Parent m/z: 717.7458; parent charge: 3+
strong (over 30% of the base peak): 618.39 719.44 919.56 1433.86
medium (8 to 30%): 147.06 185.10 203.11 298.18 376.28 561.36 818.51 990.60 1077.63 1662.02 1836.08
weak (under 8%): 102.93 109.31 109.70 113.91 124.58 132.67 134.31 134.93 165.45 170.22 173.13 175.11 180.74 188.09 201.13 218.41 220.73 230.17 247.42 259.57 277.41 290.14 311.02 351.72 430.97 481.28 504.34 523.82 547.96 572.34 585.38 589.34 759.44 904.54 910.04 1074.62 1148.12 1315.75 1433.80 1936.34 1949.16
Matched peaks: 719.44 [y5] | 618.39 [y4] | 919.56 [y7] | 818.51 [y6] | 1836.08 [y14] | 1077.63 [y9] | 561.36 [y3] | 376.28 [y1] | 203.11 [b2] | 298.18 [b3-H2O] | 1662.02 [y13] | 990.60 [y8] | 185.10 [b2-H2O] | 175.11 [a2] | 230.17 [tag ion] | 481.28 [b7^2+] | 504.34 [y2] | 201.13 [internal LS] | 1949.16 [y15] | 589.34 [internal C(+71.04)GK(+229.16)] | 1315.75 [b11-H2O] | 173.13 [internal LS-CO] | 572.34 [b9-H2O^2+]
Peptide call: TTIC(+71.04)GK(+229.16)GLSATVTGGQK(+229.16)
Probability: 99%
PTMs: propionamide on C4, a TMT 6/10/11-plex tag on K6 and a TMT 6/10/11-plex tag on K17
Chemical formula: C86[13C]8H165N23[15N]2O29S
Theoretical neutral mass: 2150.2135 Da
Mass error: +1.0 ppm
Explained intensity: 72%
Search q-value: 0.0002
From protein: Myelin proteolipid protein (Plp1, P60202)
Protein positions: 106-122
Neutral mass: 2150.216 Da
Order not shown by the fragments: G5-G7

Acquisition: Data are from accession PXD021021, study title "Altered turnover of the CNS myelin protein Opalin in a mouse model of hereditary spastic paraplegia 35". The sample originates from Mus musculus. Sample details: material: brain myelin; mixed conditions: wild type and FA2H knockout at 6, 13 and 17 months. Digestion enzyme: trypsin. MS used: LTQ Orbitrap Velos. Note that fragments of known charge are reported as if singly charged.